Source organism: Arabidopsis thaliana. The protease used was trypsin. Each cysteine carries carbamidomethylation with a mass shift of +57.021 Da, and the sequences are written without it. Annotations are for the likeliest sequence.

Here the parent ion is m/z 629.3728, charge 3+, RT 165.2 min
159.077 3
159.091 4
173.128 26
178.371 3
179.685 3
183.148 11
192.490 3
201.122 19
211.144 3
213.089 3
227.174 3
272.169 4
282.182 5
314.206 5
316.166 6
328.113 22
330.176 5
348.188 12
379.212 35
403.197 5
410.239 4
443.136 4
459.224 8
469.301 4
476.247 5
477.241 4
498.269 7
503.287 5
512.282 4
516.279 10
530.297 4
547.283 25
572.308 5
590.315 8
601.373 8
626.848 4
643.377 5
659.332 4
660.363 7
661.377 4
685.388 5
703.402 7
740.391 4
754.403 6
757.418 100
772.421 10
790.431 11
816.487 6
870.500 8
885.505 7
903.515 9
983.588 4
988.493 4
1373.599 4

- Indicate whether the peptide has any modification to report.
  No, there is none to report.

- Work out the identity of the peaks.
  y3: 348.188
y4: 476.247
y5: 547.283
y6: 660.363
y7: 757.418
y7^2+: 379.212
y8: 870.500
y9: 983.588
b2: 201.122
b3: 314.206
b7: 790.431
b8: 903.515
y3-18: 330.176
y7-17: 740.391
b5-18: 530.297
b6-18: 643.377
b7-18: 772.421
b8-18: 885.505
a2: 173.128
int IP-28: 183.148
int IP: 211.144
int LL: 227.174
int PIA: 282.182
int PIAQ: 410.239
int IEIL: 469.301
int FIEI: 503.287

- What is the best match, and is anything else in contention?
  SLLSFIEILIPIAQNSK (very strong)